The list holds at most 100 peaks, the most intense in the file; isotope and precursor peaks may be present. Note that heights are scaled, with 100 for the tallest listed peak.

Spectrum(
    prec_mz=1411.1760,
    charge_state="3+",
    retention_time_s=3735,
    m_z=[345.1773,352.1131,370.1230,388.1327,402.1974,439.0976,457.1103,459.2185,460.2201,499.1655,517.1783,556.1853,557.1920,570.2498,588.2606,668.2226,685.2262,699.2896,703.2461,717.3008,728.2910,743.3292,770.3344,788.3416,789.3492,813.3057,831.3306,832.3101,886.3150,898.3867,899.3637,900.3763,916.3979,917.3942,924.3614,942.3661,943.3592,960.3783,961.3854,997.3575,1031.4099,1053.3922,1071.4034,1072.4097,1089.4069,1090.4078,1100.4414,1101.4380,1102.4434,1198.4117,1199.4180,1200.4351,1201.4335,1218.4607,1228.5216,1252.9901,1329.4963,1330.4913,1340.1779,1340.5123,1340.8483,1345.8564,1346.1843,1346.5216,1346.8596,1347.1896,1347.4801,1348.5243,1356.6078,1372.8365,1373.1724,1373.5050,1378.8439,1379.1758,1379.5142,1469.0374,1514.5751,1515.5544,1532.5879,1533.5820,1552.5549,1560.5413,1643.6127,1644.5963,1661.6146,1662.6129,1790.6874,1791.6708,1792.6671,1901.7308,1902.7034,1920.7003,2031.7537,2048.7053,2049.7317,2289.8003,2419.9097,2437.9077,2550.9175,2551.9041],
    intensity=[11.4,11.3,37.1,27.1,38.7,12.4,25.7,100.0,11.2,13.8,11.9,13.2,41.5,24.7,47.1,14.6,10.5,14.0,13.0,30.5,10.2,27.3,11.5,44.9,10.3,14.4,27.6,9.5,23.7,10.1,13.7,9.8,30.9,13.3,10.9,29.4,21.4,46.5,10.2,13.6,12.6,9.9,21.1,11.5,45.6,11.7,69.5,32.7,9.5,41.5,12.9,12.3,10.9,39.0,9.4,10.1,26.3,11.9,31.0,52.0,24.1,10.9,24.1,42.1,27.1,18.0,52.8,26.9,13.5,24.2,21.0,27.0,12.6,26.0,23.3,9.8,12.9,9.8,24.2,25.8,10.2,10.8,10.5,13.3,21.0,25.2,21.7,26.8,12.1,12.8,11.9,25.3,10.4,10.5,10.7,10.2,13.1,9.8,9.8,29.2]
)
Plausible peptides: {"EEEEGEKEEEEGQEEEEEEEDEGAKS(ph)DQAEEGGS(ph)EK": "99%"}
Molecular formula: C158H241N41O91P2 | Theoretical neutral mass: 4230.4966 Da | Intensity explained: 57% | Cleavages seen: 15 of 35 | Order taken from the database: G5-E6, G12-Q13, E16-D21, G23-Q28, A29-E31, G32-K36
Identified fragments:
557.1920 y5
886.3150 y8
1552.5549 y14
388.1327 b3
517.1783 b4
703.2461 b6
831.3306 b7
960.3783 b8
1089.4069 b9
1218.4607 b10
1347.4801 b11
1532.5879 b13
1661.6146 b14
1790.6874 b15
2550.9175 b21
345.1773 y3-H3PO4
402.1974 y4-H3PO4
459.2185 y5-H3PO4
588.2606 y6-H3PO4
668.2226 y6-H2O
717.3008 y7-H3PO4
788.3416 y8-H3PO4
916.3979 y9-H3PO4
997.3575 y9-NH3
1031.4099 y10-H3PO4
1198.4117 y11-H3PO4
699.2896 y13-H3PO4(2+)
832.3101 y15-H2O(2+)
370.1230 b3-H2O
499.1655 b4-H2O
556.1853 b5-H2O
685.2262 b6-H2O
942.3661 b8-H2O
1071.4034 b9-H2O
1329.4963 b11-H2O
1514.5751 b13-H2O
1515.5544 b13-NH3
1643.6127 b14-H2O
1644.5963 b14-NH3
1901.7308 b16-H2O
1902.7034 b16-NH3
2031.7537 b17-NH3
2289.8003 b19-NH3
460.2201 y5-H3PO4 iso1
789.3492 y8-H3PO4 iso1
917.3942 y9-H3PO4 iso1
961.3854 b8 iso1
1072.4097 b9-H2O iso1
1090.4078 b9 iso1
1199.4180 y11-H3PO4 iso1
1330.4913 b11-H2O iso1
1533.5820 b13 iso1
1662.6129 b14 iso1

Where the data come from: Species in the dataset: Macaca mulatta and Rattus norvegicus. The sample: material: dorsolateral prefrontal cortex; time: 28.6 years of age; age group: aged; extract: heat-stable fraction, TiO2 phosphopeptide enrichment. The proteins had been digested by trypsin. The instrument used was Q Exactive.